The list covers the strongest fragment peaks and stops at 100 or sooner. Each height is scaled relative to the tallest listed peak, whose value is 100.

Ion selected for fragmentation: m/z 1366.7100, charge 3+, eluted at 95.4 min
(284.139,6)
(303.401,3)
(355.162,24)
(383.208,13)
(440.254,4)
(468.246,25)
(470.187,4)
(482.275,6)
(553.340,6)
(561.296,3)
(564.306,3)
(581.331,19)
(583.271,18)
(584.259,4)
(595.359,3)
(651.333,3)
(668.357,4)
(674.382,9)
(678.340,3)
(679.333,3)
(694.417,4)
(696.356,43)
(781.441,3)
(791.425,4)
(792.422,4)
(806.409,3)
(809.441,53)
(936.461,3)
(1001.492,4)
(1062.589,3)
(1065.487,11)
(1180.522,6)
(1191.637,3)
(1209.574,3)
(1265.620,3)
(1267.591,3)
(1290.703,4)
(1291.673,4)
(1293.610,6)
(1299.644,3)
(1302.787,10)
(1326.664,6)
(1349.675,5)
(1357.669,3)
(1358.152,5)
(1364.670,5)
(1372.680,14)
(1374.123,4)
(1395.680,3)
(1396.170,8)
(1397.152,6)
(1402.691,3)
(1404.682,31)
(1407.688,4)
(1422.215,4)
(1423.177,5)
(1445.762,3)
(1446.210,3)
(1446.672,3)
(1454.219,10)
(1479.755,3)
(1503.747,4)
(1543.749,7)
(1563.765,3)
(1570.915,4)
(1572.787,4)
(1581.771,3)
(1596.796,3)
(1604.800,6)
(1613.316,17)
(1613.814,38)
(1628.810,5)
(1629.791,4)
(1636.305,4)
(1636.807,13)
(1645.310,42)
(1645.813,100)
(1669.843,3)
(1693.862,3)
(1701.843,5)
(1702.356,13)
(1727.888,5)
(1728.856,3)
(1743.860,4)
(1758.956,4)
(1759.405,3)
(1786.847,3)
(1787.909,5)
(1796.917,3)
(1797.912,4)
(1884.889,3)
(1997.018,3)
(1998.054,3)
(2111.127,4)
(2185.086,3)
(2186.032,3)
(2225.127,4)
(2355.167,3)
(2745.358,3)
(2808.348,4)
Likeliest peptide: LDPQELLPWVVPNNQGIAQEEALHLIDEM[Oxidation]DLNGDKK (0.90)
Mods: oxidation on M29; Theoretical neutral mass: 4097.0416 Da; Error: +16.2 ppm; Share of listed intensity explained: 74%; Cleavages seen: 17 of 35; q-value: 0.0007; Source protein: Reticulocalbin-2 (RCN2, Q14257); Protein positions: 247-282; Taxon: Homo sapiens; Measured neutral mass: 4097.108 Da
Ion assignments: int PQE (355.162), int PWV (383.208), int PQEL (468.246), int DPQE (470.187), int PWVV (482.275), y5 (561.296), int PQELL (581.331), b5 (583.271), y6 (674.382), b6-H2O (678.340), b6-NH3 (679.333), b6 (696.356), a7 (781.441), b7-H2O (791.425), b7-NH3 (792.422), b7 (809.441), y8 (936.461), y9-CH4SO (1001.492), y9 (1065.487), y10 (1180.522), b10 (1191.637), b11 (1290.703), y11 (1293.610), y25-CH4SO++ (1372.680), y25-H2O++ (1395.680), y25-NH3++ (1396.170), y25++ (1404.682), y26-CH4SO++ (1422.215), y26++ (1454.219), y27++ (1503.747), y13 (1543.749), b28-H2O++ (1572.787), y28++ (1596.796), y29-CH4SO++ (1613.316), y29-CH4SO++ iso1 (1613.814), y29-H2O++ (1636.305), y29-NH3++ (1636.807), y29++ (1645.310), y29++ iso1 (1645.813), y30++ (1701.843), y30++ iso1 (1702.356), y15 (1727.888), y19 (2185.086), b20-NH3 (2225.127), y21 (2355.167), y25 (2808.348)

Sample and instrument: Source organism: Homo sapiens. Sample details: material: anti-Flag immunoprecipitate from whole-cell lysate; extract: Flag affinity pull-down, SDS-PAGE gel bands. The peptides result from digestion with trypsin. Fragmentation by HCD; spectra measured on Q Exactive HF.